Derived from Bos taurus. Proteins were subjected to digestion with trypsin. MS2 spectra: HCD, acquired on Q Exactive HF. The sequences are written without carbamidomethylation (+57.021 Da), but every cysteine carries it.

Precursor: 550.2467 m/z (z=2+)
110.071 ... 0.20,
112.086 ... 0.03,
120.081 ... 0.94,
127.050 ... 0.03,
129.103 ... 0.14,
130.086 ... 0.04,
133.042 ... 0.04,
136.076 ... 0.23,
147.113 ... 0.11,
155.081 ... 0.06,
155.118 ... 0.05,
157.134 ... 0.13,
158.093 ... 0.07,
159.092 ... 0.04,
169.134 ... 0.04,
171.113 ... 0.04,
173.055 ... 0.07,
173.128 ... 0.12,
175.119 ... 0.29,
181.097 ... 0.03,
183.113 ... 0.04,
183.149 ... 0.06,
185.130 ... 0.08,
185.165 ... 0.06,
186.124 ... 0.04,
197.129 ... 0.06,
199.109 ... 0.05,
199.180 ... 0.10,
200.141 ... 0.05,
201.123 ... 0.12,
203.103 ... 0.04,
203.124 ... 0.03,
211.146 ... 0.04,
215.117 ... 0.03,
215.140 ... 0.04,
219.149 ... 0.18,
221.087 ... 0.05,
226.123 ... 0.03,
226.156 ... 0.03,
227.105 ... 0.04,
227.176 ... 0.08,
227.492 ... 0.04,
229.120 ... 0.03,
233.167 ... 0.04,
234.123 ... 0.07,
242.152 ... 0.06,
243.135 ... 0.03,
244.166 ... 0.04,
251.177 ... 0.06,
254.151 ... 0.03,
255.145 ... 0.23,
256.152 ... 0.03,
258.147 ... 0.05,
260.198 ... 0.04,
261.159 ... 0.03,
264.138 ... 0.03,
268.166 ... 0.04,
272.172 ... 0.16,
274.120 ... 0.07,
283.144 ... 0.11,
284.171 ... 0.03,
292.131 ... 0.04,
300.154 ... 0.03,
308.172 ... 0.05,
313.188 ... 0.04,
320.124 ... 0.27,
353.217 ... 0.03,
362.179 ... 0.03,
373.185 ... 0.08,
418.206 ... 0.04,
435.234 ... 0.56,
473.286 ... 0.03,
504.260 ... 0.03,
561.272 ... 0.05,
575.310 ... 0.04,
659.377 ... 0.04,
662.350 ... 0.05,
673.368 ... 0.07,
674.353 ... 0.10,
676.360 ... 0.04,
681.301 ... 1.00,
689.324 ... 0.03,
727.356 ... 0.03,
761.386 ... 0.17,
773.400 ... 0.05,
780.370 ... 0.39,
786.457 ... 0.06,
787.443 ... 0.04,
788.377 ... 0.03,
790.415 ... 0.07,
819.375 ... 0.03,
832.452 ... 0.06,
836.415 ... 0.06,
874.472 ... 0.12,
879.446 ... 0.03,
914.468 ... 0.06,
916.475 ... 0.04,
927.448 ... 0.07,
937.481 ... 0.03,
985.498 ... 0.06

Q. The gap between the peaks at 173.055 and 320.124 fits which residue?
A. Peak-to-peak difference 147.069; matches phenylalanine (F), residue mass 147.068.

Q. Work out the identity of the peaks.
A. 112.086 imm R-NH3, 120.081 imm F, 136.076 imm Y, 158.093 y1-NH3, 173.055 b2, 175.119 y1, 255.145 y2-NH3, 272.172 y2, 292.131 a3, 320.124 b3, 418.206 y3-NH3, 435.234 y3, 681.301 y5, 780.370 y6, 927.448 y7

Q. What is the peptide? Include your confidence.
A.
1) GDFVMDYPR - 99%